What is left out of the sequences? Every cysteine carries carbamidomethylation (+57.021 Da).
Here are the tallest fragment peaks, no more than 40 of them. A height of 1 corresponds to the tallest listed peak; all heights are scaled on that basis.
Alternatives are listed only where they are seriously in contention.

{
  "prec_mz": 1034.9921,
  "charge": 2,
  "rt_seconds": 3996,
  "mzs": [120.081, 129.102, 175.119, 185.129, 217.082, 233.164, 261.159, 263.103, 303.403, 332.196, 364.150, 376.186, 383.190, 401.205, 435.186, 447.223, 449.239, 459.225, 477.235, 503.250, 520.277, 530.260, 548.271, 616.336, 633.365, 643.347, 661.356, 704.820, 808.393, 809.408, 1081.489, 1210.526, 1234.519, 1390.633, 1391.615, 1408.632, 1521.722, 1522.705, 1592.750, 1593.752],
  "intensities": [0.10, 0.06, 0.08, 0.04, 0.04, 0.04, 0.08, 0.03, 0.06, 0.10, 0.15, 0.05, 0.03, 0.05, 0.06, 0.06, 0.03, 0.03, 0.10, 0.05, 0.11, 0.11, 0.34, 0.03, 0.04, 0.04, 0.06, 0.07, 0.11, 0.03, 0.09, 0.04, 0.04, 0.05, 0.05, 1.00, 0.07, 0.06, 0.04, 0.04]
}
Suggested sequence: TDFLAIPTEGTDQNYIDR (prob. 0.99)
Mods: none | Chemical formula: C90H137N23O33 | Monoisotopic mass: 2067.9749 Da | Share of listed intensity explained: 86% | Bonds covered: 9 of 17 | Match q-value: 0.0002 | Precursor neutral mass: 2067.970 Da | Residues the ladder does not order: T1-D2, P7-T8, G10-D12, Q13-D17
Peak assignments:
120.081	imm(F)
175.119	y1
185.129	int LA
217.082	b2
233.164	int FL-CO
261.159	int FL
263.103	int DF
332.196	int FLA
364.150	b3
376.186	int DFL
447.223	int DFLA
449.239	a4
459.225	b4-H2O
477.235	b4
520.277	a5
530.260	b5-H2O
548.271	b5
643.347	b6-H2O
661.356	b6
704.820	y12^2
808.393	y6
1081.489	y9
1210.526	y10
1390.633	y12-H2O
1391.615	y12-NH3
1408.632	y12
1521.722	y13
1592.750	y14
1593.752	y14+i

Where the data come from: Proteins were digested with trypsin. Fragmentation technique: HCD.